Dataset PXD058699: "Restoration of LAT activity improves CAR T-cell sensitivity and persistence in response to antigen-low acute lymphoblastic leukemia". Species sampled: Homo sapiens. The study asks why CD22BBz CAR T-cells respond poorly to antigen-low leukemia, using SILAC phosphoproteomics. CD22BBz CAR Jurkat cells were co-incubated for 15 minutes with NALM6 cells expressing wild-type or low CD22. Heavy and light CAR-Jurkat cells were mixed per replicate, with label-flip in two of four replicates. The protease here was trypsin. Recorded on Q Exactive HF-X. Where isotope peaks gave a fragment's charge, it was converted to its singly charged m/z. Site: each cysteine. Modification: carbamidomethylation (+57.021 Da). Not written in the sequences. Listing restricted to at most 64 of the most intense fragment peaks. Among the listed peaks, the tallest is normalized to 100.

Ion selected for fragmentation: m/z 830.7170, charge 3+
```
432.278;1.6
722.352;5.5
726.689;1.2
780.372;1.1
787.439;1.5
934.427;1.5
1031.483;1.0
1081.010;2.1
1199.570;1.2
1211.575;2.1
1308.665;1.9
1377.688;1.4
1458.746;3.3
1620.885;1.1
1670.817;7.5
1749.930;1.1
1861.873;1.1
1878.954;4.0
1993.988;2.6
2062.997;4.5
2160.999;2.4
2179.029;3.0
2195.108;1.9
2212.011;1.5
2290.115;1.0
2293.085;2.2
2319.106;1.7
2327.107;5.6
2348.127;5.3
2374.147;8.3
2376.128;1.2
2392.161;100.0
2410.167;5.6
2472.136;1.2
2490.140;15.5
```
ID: TLDS(ph)DEER(+6)PR(+6)PAPPDWSHMR(+6)
Probability: 0.60
Not ruled out: T(ph)LDSDEER(+6)PR(+6)PAPPDWSHMR(+6) (confidence 0.35)
The fragments leave the site open.
From protein: HIRA-interacting protein 3 (HIRIP3, Q9BW71) | Location: 527-546 | Species: Homo sapiens | Measured neutral mass: 2489.129 Da
Peak labels for the leading candidate: 722.352 y5; 934.427 y7; 1031.483 y8; 1081.010 y17++; 1199.570 y10; 1458.746 y12; 1620.885 y13; 1670.817 b15-H3PO4; 1749.930 y14; 1878.954 y15; 1993.988 y16; 2062.997 y17-H3PO4; 2160.999 y17; 2212.011 b19-H3PO4; 2490.140 precursor